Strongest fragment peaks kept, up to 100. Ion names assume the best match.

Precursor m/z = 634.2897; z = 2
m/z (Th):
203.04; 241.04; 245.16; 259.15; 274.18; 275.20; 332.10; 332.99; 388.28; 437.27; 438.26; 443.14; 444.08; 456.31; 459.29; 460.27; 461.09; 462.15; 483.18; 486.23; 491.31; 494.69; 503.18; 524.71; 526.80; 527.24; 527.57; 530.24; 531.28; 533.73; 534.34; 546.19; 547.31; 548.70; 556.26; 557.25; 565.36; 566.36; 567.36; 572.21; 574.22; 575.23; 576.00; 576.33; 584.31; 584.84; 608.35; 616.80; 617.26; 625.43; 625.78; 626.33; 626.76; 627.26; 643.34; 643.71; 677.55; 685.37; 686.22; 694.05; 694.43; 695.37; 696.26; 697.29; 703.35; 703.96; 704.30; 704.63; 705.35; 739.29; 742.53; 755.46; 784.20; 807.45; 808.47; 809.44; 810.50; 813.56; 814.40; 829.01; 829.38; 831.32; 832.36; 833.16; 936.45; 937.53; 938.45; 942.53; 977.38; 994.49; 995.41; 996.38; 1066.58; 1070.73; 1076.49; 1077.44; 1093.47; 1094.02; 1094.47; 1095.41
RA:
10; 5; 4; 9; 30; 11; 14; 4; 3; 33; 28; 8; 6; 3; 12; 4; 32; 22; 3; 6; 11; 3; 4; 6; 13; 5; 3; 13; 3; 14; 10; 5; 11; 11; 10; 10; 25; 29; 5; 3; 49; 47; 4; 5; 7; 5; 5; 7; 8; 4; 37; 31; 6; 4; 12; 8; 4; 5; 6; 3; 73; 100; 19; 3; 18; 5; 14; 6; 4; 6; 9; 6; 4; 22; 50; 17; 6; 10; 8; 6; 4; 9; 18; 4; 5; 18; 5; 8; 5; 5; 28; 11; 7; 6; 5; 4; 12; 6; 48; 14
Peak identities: y_5 694.43 | b_5 574.22 | precursor-H2O^2 625.78 | y_3 437.27 | b_4 461.09 | y_2 274.18 | y_4 565.36 | y_6 807.45 | b_6 703.35 | b_3 332.10 | b_9 1093.47 | y_4-H2O 547.31 | b_5-H2O 556.26 | b_2 203.04 | b_7 831.32 | b_4-H2O 443.14 | y_7 936.45 | b_6-H2O 685.37 | b_8 994.49 | b_8-NH3 977.38 | b_9-NH3 1076.49 | b_9-NH3 iso1 1077.44
Matches:
* SDEEIEQYVR (99%)
Mods: none
Molecular formula: C53H82N14O22
Theoretical neutral mass: 1266.5728 Da
Precursor mass error: -6.3 ppm
Cleavages seen: 8 of 9
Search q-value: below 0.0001
Protein match: Glucose-methanol-choline oxidoreductase N-terminal domain-containing protein (AB1Y20_016474, A0AB34IGA6)
Protein positions: 517-526
Neutral mass: 1266.565 Da

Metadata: Organism(s): Prymnesium parvum. The sample: strain: 12B1; material: lyophilized cell pellet; extract: tryptic peptides (urea/SDS lysate). Digestion protease: trypsin. Instrument: Orbitrap Fusion, CID. Low-resolution MS/MS; allow 0.5 m/z on fragment masses.